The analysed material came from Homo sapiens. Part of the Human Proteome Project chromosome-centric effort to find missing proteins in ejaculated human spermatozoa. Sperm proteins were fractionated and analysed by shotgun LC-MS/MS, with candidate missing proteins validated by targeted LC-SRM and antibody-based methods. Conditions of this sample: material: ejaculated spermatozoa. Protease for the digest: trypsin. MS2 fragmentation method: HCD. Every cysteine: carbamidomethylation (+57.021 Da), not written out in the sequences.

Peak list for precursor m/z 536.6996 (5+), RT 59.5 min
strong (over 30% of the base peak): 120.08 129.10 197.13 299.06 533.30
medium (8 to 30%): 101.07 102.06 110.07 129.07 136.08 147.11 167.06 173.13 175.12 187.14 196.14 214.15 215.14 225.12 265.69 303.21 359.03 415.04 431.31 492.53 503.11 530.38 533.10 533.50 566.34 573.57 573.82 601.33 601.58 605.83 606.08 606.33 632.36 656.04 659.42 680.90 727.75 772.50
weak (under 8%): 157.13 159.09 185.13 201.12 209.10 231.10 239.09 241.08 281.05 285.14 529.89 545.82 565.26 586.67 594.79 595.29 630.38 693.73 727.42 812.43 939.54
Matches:
#1 QIEETLAHFHLTKDMLLEVKKR - 99%
PTMs: none
Calculated monoisotopic mass: 2678.4578 Da
Precursor mass error: +1.4 ppm
Intensity explained: 43%
Bonds covered: 14 of 21
Protein match: Hexokinase-1 (HK1, P19367)
Position in protein: 469-490
Protein's organism: Homo sapiens
Order not shown by the fragments: Q1-E4, F9-L11, D14-L16
Annotated peaks: 101.07 = a1 | 102.06 = E immonium | 110.07 = H immonium | 120.08 = F immonium | 175.12 = y1 | 214.15 = a2 | 225.12 = b2-NH3 | 265.69 = y4++ | 303.21 = y2 | 431.31 = y3 | 530.38 = y4 | 533.10 = parent-H2O^5 | 533.30 = parent-NH3^5 | 533.50 = parent-NH3^5 M+1 | 566.34 = y9++ | 586.67 = y14+++ | 594.79 = b10-H2O++ | 595.29 = b10-H2O++ M+1 | 630.38 = y10++ | 632.36 = y15+++ | 656.04 = y16+++ | 659.42 = y5 | 680.90 = y11++ | 693.73 = y17+++ | 727.42 = y18+++ | 727.75 = y18+++ M+1 | 772.50 = y6